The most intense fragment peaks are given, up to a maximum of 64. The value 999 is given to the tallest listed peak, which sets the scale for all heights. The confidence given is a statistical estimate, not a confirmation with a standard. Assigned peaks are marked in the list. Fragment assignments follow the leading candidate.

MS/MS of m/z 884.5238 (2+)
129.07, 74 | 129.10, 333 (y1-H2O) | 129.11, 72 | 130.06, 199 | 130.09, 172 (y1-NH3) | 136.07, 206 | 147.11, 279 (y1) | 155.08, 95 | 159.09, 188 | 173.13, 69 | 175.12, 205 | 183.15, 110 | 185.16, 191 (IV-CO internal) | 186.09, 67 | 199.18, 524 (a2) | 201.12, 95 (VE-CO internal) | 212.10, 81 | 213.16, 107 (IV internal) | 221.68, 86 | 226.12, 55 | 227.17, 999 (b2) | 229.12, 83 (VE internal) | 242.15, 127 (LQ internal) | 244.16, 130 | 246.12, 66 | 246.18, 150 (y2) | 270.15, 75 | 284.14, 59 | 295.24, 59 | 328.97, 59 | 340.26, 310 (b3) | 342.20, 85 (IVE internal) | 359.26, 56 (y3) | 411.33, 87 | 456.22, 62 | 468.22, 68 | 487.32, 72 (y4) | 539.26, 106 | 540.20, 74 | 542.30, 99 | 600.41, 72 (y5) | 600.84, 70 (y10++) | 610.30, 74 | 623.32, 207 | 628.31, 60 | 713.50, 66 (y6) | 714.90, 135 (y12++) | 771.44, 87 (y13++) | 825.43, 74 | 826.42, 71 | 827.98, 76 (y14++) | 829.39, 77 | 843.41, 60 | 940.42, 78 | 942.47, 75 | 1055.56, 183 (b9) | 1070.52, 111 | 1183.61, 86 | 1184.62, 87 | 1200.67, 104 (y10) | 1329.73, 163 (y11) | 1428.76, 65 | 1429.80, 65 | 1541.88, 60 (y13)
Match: ILIVEDEKDILQLVK
Confidence in the match: secure
Alternatives: none
Mods: none
Formula: C81H142N18O25
Precursor mass error: -3.6 ppm
Intensity explained: 56%
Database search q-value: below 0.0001
Organism: Nitrospira moscoviensis
Measured neutral mass: 1767.033 Da
Residues the ladder does not order: D6-D9

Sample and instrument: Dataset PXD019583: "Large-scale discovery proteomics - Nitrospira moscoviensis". Sample from Nitrospira moscoviensis. Sample details: run type: fraction series; strain: M-1; genome: NZ_CP011801.1; material: cells; medium: NOB mineral salts medium with nitrite; setting: membrane bioreactor, steady state; extract: soluble protein fraction, high pH reversed-phase fractionated; fraction: high pH fraction 6. Digestion of the proteins employed trypsin. The instrument used was Q Exactive.